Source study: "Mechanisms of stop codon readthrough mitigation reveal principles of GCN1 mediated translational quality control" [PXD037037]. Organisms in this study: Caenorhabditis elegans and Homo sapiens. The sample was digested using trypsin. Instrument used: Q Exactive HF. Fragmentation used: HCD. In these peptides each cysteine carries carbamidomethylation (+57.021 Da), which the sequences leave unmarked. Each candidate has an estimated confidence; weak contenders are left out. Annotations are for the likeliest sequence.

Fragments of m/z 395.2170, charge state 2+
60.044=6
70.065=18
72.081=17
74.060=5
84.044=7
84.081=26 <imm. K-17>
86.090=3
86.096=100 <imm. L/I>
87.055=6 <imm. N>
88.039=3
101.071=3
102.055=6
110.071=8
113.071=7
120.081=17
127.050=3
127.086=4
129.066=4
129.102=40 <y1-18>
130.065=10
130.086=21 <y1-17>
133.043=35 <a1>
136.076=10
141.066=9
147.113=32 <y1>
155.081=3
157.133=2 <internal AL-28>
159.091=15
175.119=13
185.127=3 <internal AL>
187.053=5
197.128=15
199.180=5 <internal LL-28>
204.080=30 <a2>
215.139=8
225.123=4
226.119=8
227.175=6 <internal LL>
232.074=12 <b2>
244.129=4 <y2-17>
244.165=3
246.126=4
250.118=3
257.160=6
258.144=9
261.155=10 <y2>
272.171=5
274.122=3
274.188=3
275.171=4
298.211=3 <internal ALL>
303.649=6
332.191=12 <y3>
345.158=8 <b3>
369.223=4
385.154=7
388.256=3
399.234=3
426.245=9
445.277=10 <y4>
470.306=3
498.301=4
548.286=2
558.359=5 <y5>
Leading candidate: CALLANK
Posterior probability: 95%
Explained intensity: 56%
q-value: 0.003
Species: Homo sapiens
Cleavage: one end was not made by the enzyme
Order not shown by the fragments: C1-A2